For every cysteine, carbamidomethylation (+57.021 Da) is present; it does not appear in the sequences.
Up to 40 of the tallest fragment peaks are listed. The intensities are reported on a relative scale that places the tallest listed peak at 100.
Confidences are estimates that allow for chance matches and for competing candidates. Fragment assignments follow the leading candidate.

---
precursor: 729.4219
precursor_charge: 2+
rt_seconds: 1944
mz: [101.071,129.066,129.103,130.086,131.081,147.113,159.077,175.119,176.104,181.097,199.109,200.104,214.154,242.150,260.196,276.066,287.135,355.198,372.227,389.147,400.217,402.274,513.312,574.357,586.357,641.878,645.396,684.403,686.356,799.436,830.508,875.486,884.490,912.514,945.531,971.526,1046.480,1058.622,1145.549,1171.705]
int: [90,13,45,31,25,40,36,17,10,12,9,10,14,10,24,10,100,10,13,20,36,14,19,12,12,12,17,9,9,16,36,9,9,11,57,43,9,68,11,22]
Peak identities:
147.113 y(1)
260.196 y(2)
402.274 y(4)
574.357 y(6)
645.396 y(7)
830.508 y(9)
945.531 y(10)
1058.622 y(11)
1171.705 y(12)
586.357 y(12)^2
159.077 b(2)
287.135 b(3)
400.217 b(4)
513.312 b(5)
884.490 b(9)
129.103 y(1)-18
130.086 y(1)-17
641.878 y(13)-17^2
131.081 a(2)
372.227 a(4)
200.104 int(AQ)
214.154 int(QI-28)
242.150 int(QI)
101.071 immonium Q
Match: SAQILDGKATAAAIK
Certainty: 99%
PTMs: none; Formula: C63H112N18O21; Error: +3.0 ppm; Share of listed intensity explained: 78%; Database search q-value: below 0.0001

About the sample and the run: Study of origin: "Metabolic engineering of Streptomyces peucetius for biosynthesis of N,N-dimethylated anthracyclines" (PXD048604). Biological source: Streptomyces peucetius subsp. caesius. Digestion enzyme: trypsin. Fragment spectra were generated by HCD and measured on Q Exactive HF.